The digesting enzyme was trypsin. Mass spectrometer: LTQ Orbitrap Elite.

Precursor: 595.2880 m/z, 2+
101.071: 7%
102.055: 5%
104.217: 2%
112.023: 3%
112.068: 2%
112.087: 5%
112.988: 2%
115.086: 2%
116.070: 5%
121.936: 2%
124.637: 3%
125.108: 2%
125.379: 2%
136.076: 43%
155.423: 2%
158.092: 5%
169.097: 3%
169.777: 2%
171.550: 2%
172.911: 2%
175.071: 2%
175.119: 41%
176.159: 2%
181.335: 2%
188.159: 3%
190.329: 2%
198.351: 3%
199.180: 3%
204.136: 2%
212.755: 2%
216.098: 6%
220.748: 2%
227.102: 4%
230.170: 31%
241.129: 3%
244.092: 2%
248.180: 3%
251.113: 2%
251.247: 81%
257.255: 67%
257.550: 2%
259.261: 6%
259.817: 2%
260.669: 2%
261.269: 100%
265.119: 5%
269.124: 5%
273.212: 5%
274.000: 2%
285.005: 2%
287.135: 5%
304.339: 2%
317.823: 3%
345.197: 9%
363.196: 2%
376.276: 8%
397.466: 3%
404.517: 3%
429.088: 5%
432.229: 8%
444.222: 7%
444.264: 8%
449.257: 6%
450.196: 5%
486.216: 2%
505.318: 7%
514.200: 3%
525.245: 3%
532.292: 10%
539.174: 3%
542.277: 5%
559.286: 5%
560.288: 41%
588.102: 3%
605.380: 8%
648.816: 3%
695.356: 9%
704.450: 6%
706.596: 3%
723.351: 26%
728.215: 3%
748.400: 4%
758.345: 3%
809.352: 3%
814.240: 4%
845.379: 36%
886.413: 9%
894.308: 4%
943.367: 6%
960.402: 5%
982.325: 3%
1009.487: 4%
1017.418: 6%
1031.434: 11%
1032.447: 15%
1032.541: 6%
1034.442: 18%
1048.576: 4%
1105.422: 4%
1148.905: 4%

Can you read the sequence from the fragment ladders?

Precursor at m/z 595.2880 and 2+, hence neutral mass 1188.561 Da.

y-ion series, C-terminus onward, starting at 19.018 (water plus a proton):
y1 175.119: +156.101 = R
y? 758.345: +583.226 = an unread stretch
y? 845.379: +87.034 = S
Mass difference, last y ion to MH+: 344.19 = D with the terminal +229.16

b series, reading in from the N-terminus, initial value a proton (1.007):
b1 345.197: +344.190 = D with the terminal +229.16
b2 432.229: +87.032 = S
b3 560.288: +128.059 = Q
b4 723.351: +163.063 = Y
b5 886.413: +163.062 = Y
MH+ - H2O - last b ion: 285.15 = possibly E + R, or V + W (order not shown)

Joining the ladders at b 886.413 and y 175.119: 129.04 = E

The match is (tmt)-DSQYYER (calculated mass 1188.561 Da).

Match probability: 98%
Identified fragments: {"175.12": "y1 +R", "758.35": "y5", "845.38": "y6 +S", "345.20": "b1 +(tmt)-D", "432.23": "b2 +S", "560.29": "b3 +Q", "723.35": "b4 +Y", "886.41": "b5 +Y", "158.09": "y1-NH3", "287.14": "y2-NH3", "450.20": "y3-NH3", "542.28": "b3-H2O", "532.29": "a3", "695.36": "a4", "101.07": "Q immonium", "102.06": "E immonium", "112.09": "R-NH3 immonium", "136.08": "Y immonium", "230.17": "cleaved tag"}